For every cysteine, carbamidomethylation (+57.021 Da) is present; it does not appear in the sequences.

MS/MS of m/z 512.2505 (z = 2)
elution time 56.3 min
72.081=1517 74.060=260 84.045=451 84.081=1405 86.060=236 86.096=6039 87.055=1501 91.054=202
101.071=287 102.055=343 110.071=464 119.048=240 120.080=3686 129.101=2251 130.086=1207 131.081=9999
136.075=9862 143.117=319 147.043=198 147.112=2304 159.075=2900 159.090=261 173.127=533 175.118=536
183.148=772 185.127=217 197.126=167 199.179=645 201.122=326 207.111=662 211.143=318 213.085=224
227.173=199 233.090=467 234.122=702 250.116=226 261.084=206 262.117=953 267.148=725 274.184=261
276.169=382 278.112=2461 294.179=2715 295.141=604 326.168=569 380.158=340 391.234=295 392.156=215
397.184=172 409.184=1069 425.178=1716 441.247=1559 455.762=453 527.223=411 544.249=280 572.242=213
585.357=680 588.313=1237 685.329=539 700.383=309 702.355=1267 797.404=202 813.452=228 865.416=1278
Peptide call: SAYNFFFK
Conf.: 99%
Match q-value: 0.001
Cleavage: one end was not made by the enzyme
Stretches of unproven order: S1-A2
Assignments:
| m/z | ion |
|---|---|
| 147.112 | y1 |
| 294.179 | y2 |
| 441.247 | y3 |
| 588.313 | y4 |
| 702.355 | y5 |
| 865.416 | y6 |
| 159.075 | b2 |
| 129.101 | y1-H2O |
| 130.086 | y1-NH3 |
| 276.169 | y2-H2O |
| 685.329 | y5-NH3 |
| 131.081 | a2 |
| 234.122 | internal NF-CO |
| 250.116 | internal YN-CO |
| 262.117 | internal NF |
| 267.148 | internal FF-CO |
| 278.112 | internal YN |
| 295.141 | internal FF |
| 409.184 | internal NFF |
| 425.178 | internal YNF |
| 572.242 | internal YNFF |
| 84.081 | immonium K-NH3 |
| 87.055 | immonium N |
| 120.080 | immonium F |
| 136.075 | immonium Y |

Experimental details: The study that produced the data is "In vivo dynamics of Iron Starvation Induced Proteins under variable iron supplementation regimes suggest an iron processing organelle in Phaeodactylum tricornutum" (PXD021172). Sample species: Phaeodactylum tricornutum. Conditions of this sample: material: cells. Proteolysis was carried out with trypsin. Acquisition was done on Q Exactive Plus.